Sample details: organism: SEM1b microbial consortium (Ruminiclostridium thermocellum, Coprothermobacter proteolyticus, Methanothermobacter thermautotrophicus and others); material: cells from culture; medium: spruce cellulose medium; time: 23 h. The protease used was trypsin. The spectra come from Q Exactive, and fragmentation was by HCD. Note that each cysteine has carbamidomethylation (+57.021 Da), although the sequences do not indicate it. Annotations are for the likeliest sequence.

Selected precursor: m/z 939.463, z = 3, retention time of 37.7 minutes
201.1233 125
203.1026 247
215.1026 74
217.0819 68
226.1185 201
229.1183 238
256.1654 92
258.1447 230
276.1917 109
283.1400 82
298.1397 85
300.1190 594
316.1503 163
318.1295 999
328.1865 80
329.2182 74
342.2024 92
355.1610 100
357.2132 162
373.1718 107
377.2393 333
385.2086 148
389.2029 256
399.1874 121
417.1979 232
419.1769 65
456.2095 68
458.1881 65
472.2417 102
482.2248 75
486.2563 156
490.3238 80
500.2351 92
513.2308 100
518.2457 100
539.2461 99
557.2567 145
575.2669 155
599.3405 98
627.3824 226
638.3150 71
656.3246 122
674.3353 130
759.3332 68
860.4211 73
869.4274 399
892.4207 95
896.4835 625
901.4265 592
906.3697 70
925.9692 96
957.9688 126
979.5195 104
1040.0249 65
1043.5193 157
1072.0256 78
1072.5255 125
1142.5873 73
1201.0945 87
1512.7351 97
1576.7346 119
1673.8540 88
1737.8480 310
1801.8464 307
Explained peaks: nothing assigned
First choice: unidentified